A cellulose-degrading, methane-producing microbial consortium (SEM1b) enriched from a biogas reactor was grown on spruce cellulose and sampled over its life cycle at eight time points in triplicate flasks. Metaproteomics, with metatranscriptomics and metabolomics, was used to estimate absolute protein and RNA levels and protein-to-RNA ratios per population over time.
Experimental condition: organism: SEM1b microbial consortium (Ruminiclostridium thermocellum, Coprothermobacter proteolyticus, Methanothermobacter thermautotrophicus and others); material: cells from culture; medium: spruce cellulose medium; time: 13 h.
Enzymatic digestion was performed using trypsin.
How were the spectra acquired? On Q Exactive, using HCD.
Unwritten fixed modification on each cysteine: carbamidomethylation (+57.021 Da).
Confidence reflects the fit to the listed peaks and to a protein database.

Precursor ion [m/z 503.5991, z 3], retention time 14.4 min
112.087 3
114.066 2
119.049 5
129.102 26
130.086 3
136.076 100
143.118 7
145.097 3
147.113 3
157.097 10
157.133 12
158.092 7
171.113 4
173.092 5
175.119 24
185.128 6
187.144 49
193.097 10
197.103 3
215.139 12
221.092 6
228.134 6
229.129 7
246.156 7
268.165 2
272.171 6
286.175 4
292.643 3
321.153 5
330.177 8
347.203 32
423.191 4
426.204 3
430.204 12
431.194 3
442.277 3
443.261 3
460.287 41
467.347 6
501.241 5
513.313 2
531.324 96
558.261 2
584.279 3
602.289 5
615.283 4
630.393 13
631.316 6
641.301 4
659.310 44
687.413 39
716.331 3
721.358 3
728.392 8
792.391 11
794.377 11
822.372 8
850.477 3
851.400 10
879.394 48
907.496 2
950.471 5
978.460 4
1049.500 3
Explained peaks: 136.076 (imm. Y) | 531.324 (y5) | 879.394 (b9) | 659.310 (b7) | 460.287 (y4) | 687.413 (y7) | 347.203 (y3) | 129.102 (int. GV-CO) | 175.119 (y1) | 630.393 (y6) | 157.133 (int. AL-CO) | 430.204 (b4) | 794.377 (a8) | 851.400 (a9) | 193.097 (int. GY-CO) | 157.097 (int. GV) | 822.372 (b8) | 330.177 (y3-NH3) | 158.092 (b3 2+) | 246.156 (y2) | 229.129 (y2-NH3) | 143.118 (int. VA-CO) | 631.316 (a7) | 221.092 (int. GY) | 228.134 (int. GVA) | 185.128 (int. AL) | 950.471 (a10) | 501.241 (b5) | 602.289 (b6) | 173.092 (int. AT) | 321.153 (b7-H2O 2+) | 171.113 (int. VA) | 978.460 (b10) | 641.301 (b7-H2O) | 145.097 (int. AT-CO) | 112.087 (imm. R-NH3) | 197.103 (b2-NH3) | 1049.500 (b11) | 443.261 (y4-NH3) | 584.279 (b6-H2O) | 431.194 (b9-H2O 2+) | 442.277 (y4-H2O) | 850.477 (y8) | 292.643 (b6-H2O 2+) | 513.313 (y5-H2O) | 907.496 (y9)
Assignment: GRTDATGYGVALTAR 99%
Elemental formula: C63H105N21O22; Calculated monoisotopic mass: 1507.7743 Da; Share of listed intensity explained: 83%; Cleavages seen: 12 of 14; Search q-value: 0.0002; Residues the ladder does not order: G1-T3
Apparently also in the isolation window: TLANALM[+15.9949]EK/2 at m/z 503.77, with 147.113 (y1) | 215.139 (b2) | 286.175 (b3) | 423.191 (y3) | 721.358 (y6) | 792.391 (y7)